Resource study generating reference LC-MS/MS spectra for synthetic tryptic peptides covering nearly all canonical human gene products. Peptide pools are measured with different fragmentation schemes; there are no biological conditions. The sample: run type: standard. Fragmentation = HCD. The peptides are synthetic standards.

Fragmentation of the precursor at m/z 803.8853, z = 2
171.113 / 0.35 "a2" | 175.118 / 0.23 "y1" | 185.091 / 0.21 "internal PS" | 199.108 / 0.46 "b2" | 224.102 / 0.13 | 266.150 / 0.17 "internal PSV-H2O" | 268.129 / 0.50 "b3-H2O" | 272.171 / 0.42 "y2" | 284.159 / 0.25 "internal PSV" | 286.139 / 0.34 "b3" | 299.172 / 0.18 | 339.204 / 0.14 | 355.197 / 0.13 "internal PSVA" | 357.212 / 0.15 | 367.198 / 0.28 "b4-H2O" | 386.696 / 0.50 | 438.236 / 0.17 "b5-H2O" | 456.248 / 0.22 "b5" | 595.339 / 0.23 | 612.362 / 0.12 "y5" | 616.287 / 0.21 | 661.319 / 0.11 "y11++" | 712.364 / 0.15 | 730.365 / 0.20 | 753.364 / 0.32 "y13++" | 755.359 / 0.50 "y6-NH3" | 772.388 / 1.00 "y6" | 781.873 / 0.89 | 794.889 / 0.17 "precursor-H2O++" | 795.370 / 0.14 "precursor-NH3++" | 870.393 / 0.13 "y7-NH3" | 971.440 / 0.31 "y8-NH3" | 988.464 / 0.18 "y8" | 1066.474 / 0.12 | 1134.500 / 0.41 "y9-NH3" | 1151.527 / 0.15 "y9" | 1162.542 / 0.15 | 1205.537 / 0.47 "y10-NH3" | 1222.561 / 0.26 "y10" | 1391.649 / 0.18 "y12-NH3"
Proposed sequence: TPSVAYTDC(cam)PSRPR (prob. 99%)
Mods: carbamidomethylation on C9 | Monoisotopic mass: 1605.7569 Da | Precursor mass error: -0.6 ppm | Explained intensity: 73% | Cleavages seen: 10 of 13 | Neutral mass: 1605.756 Da | Order not shown by the fragments: T7-D8, P10-R12